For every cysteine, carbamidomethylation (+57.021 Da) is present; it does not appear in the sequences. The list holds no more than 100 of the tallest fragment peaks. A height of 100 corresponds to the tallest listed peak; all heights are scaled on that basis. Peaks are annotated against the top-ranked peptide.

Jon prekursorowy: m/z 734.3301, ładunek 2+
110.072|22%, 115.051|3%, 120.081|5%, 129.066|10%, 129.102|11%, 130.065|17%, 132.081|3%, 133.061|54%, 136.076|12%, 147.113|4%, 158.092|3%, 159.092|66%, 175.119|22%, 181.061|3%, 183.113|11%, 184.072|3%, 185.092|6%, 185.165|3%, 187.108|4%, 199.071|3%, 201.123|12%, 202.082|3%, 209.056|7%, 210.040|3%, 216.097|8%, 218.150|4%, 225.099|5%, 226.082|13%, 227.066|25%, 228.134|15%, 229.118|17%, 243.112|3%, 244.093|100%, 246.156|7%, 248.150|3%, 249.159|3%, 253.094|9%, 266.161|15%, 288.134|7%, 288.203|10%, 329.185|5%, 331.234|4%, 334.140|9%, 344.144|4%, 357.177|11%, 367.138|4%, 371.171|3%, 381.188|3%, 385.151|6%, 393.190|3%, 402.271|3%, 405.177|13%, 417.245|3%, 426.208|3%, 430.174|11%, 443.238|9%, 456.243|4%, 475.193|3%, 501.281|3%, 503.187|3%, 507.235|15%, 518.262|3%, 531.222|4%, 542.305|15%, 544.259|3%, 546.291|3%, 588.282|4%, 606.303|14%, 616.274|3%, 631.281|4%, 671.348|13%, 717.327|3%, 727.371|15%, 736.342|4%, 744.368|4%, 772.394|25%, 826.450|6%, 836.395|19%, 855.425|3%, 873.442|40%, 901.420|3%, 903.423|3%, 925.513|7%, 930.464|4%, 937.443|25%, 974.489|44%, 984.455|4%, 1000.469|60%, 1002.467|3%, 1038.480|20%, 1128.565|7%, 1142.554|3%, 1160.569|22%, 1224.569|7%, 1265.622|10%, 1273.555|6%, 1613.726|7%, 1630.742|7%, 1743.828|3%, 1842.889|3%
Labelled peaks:
  175.119 y1
  246.156 y2
  393.190 y3
  507.235 y4
  606.303 y5
  836.395 y7
  937.443 y8
  1038.480 y9
  1224.569 y10
  244.093 b2
  430.174 b3
  531.222 b4
  158.092 y1-NH3
  443.238 y4-CH4SO
  542.305 y5-CH4SO
  671.348 y6-CH4SO
  772.394 y7-CH4SO
  873.442 y8-CH4SO
  974.489 y9-CH4SO
  1160.569 y10-CH4SO
  226.082 b2-H2O
  227.066 b2-NH3
  216.097 a2
  159.092 imm W
Putative IDs:
  DQWTTTEVNM(+15.99)AR (secure)
Formula: C60H94N18O23S
Calculated mass: 1466.6460 Da
Precursor mass error: -0.2 ppm
Share of listed intensity explained: 49%
Bonds covered: 9 of 11
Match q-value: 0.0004
Observed mass: 1466.646 Da
Stretches of unproven order: D1-Q2, T6-E7

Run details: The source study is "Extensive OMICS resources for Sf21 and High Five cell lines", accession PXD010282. The study covers Spodoptera frugiperda and Trichoplusia ni. The peptides come from proteins digested with trypsin. Fragment m/z values are singly charged equivalents where a charge could be assigned, and as recorded otherwise.